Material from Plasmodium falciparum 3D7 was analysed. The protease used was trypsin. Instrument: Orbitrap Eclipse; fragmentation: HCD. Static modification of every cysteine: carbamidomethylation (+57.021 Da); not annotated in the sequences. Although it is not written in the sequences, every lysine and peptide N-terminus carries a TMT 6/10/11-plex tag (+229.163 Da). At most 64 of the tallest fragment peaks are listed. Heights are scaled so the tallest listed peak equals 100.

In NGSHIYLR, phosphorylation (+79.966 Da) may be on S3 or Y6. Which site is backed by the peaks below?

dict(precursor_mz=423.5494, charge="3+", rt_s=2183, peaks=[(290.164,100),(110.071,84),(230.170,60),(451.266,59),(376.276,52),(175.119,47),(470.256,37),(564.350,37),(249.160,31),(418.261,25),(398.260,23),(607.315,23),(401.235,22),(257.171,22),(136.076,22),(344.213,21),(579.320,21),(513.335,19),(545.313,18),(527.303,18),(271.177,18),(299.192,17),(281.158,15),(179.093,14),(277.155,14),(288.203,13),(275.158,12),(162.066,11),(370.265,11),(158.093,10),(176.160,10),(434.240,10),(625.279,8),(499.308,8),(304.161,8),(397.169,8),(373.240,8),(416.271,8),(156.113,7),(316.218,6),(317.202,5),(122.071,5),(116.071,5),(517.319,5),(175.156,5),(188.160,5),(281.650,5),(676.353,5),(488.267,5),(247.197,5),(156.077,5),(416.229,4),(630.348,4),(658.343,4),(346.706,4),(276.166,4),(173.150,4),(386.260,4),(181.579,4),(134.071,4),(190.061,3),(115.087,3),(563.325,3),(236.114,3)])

What is seen for y3 at 451.266 and y4 at 564.350 fits S3 and does not fit Y6. Site: S3. Peptide: NGS(ph)HIYLR.

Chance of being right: 99%
Annotated peaks:
175.119: y1 +R
288.203: y2 +L
451.266: y3 +Y
564.350: y4 +I
344.213: b1 +N
401.235: b2 +G
158.093: y1-NH3
271.177: y2-NH3
434.240: y3-NH3
470.256: b3-H3PO4
607.315: b4-H3PO4
304.161: b4-H3PO4²⁺
316.218: a1
373.240: a2
249.160: internal IY-CO
277.155: internal IY
110.071: imm. H
136.076: imm. Y
230.170: whole tag